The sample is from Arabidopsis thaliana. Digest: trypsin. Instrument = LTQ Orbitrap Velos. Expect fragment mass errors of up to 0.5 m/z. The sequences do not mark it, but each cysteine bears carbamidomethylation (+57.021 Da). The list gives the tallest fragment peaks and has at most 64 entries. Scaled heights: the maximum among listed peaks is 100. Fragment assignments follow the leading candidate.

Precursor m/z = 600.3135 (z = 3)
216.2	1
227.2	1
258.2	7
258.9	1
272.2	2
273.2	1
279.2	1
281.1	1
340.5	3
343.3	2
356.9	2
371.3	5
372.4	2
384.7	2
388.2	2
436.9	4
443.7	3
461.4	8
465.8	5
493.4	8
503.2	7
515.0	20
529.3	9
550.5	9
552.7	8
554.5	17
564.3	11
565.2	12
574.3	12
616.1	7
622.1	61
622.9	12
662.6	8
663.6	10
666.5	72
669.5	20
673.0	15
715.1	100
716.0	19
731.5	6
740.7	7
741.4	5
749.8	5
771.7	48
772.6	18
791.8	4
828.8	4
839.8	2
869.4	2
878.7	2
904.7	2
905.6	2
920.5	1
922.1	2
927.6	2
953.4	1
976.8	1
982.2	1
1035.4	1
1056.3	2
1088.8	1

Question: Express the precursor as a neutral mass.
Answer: 1797.919 Da, obtained as 3 × (m/z − 1.00728).

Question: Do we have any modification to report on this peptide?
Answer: Yes, it bears oxidation on M11.

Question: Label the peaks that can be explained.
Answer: 436.9: y(7) 2+, 493.4: y(8) 2+, 622.1: y(11) 2+, 715.1: y(12) 2+, 771.7: y(13) 2+, 515.0: y(13) 3+, 552.7: y(14) 3+, 258.2: b(3), 371.3: b(4), 927.6: b(9), 372.4: b(4) isotope

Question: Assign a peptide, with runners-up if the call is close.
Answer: SGILWAADIEM[+15.9949]APRPR (prob. 99%)

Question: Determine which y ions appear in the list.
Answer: y7, y8, y11, y12, y13 and y14.

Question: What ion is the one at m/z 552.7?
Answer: It is y(14) 3+ at m/z 552.7: the last 14 residues (ILWAADIEMAPRPR), charge 3+.

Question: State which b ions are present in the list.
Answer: b3, b4 and b9.

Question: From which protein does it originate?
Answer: Protein STABILIZED1 (STA1, Q9ZT71), residues 895 to 910 (shared; other genes: 3).